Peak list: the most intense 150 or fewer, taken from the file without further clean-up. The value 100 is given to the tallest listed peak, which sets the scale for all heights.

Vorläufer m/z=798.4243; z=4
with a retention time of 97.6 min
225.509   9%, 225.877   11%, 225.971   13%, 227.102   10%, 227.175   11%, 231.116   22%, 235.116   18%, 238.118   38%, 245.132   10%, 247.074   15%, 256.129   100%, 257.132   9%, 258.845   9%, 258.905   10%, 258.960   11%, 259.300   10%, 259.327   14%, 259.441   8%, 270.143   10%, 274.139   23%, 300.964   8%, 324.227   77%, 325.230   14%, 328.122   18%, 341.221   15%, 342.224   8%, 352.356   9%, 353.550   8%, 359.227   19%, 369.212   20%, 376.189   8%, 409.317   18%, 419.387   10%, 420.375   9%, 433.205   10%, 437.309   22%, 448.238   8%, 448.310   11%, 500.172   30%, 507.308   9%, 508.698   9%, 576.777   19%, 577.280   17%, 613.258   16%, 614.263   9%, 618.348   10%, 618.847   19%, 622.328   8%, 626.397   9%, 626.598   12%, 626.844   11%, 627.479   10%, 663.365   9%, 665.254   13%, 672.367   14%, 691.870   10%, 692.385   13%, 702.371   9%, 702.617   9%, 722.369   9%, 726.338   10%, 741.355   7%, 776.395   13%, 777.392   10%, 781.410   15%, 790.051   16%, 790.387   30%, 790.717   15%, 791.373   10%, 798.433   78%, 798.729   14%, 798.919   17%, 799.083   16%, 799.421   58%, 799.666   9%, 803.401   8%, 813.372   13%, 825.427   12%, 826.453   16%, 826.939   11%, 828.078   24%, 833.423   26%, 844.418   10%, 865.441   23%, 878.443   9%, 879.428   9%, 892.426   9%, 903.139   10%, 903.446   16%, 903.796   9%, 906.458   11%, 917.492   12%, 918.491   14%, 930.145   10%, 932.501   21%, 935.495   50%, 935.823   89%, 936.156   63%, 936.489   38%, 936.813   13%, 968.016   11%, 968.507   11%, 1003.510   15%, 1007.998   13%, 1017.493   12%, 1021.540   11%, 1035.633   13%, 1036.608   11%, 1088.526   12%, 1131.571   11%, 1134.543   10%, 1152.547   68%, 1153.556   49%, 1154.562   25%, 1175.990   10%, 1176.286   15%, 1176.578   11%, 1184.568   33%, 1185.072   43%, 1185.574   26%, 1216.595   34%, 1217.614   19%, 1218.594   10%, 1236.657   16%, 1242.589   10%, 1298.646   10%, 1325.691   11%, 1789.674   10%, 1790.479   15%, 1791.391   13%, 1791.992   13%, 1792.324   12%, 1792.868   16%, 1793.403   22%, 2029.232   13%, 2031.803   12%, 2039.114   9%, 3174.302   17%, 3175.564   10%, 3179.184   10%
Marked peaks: y3 at 328.122; y5 at 500.172; y6 at 613.258; y7 at 726.338; y8 at 813.372; y11 at 1152.547; y11 2+ at 576.777; y15 2+ at 776.395; y21 2+ at 1184.568; y21 3+ at 790.051; y23 3+ at 865.441; y24 3+ at 903.139; y25 3+ at 935.495; b3 at 274.139; b18 at 2039.114; y11-H2O at 1134.543; b3-H2O at 256.129; b4-H2O at 369.212; int(LPL) at 324.227; int(LPLL) at 437.309; b3-H2O iso1 at 257.132; int(LPL) iso1 at 325.230; y11 2+ iso1 at 577.280; y6 iso1 at 614.263; y21 3+ iso1 at 790.387; y21 3+ iso2 at 790.717; y25 3+ iso1 at 935.823; y25 3+ iso2 at 936.156; y25 3+ iso3 at 936.489; y11 iso1 at 1153.556; y11 iso2 at 1154.562; y21 2+ iso1 at 1185.072; y21 2+ iso2 at 1185.574
Ranking:
  VSSLPLLLPYWRDVAEAKPELSLLGDGDH [probable, 90%]
Backbone bonds with an ion: 12 of 28

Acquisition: Sample source (organism): Homo sapiens. Sample conditions: strain: HEK293; material: cell lysate; extract: GFP-Trap affinity pull-down. Enzyme used for proteolysis: trypsin. Instrument: Q Exactive HF-X, HCD.